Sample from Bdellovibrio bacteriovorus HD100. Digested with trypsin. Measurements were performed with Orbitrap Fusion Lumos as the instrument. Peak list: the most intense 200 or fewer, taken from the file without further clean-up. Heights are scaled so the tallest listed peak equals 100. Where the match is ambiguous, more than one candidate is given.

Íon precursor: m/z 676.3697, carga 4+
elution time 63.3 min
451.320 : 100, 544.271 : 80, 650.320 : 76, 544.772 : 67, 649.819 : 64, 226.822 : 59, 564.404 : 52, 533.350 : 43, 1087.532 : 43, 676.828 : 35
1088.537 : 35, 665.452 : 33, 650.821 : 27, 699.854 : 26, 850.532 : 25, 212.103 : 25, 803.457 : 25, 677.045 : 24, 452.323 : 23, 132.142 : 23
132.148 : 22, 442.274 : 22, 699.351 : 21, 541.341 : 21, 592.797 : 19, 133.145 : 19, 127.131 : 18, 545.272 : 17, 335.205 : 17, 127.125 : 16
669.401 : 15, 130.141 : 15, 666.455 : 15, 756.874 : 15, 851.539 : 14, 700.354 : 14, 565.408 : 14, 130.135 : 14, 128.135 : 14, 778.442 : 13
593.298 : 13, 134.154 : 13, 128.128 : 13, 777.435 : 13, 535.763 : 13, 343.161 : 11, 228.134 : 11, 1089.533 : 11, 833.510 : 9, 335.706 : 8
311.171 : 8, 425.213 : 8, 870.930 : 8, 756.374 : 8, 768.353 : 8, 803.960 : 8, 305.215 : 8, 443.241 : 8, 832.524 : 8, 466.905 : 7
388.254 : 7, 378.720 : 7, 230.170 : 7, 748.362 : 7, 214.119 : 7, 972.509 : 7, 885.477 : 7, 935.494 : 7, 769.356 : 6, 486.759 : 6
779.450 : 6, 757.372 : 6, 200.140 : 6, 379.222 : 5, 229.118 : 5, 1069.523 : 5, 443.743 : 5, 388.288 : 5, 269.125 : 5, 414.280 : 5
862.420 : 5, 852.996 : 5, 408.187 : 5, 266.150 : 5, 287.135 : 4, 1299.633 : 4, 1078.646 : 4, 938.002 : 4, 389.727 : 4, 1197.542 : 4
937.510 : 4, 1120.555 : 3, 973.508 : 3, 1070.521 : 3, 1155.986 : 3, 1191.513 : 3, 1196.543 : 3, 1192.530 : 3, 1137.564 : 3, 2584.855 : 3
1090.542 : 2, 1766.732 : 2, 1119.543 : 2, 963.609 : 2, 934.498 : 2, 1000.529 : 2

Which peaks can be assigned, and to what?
{"451.320": "y1", "564.404": "y2", "665.452": "y3", "850.532": "y5", "963.609": "y6", "1078.646": "y7", "442.274": "b1", "541.341": "b2", "669.401": "b3", "335.205": "b3++", "378.720": "b4++", "885.477": "b5", "443.241": "b5++", "972.509": "b6", "486.759": "b6++", "1087.532": "b7", "544.271": "b7++", "592.797": "b8++", "649.819": "b9++", "699.351": "b10++", "756.374": "b11++", "388.254": "y4-H2O++", "832.524": "y5-H2O", "833.510": "y5-NH3", "1069.523": "b7-H2O", "414.280": "a1", "200.140": "int VQ-CO", "212.103": "int PN", "214.119": "int NV", "228.134": "int VQ", "229.118": "int ID", "269.125": "int GQT-H2O", "287.135": "int GQT", "311.171": "int PNV", "343.161": "int NID", "425.213": "int PNVN", "305.215": "tag ion", "127.125": "reporter", "127.131": "reporter", "128.128": "reporter", "128.135": "reporter", "130.135": "reporter", "130.141": "reporter", "132.142": "reporter", "132.148": "reporter", "133.145": "reporter", "134.154": "reporter", "335.706": "b3++ iso1", "379.222": "b4++ iso1", "443.743": "b5++ iso1", "452.323": "y1 iso1", "544.772": "b7++ iso1", "545.272": "b7++ iso2", "565.408": "y2 iso1", "593.298": "b8++ iso1", "650.320": "b9++ iso1", "650.821": "b9++ iso2", "666.455": "y3 iso1", "699.854": "b10++ iso1", "700.354": "b10++ iso2", "851.539": "y5 iso1", "973.508": "b6 iso1", "1070.521": "b7-H2O iso1", "1088.537": "b7 iso1", "1089.533": "b7 iso2", "1090.542": "b7 iso3"}

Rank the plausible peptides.
#1 [+304.2071]-HVQSESDPNVNIDIGQTIK[+304.2071] (99%)

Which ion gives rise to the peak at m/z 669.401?
m/z 669.401, ion b3, the first 3 residues (HVQ), charge 1+.

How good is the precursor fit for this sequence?
-1.3 ppm, based on a calculated m/z of 676.3706.

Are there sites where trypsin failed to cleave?
Missed sites: 0.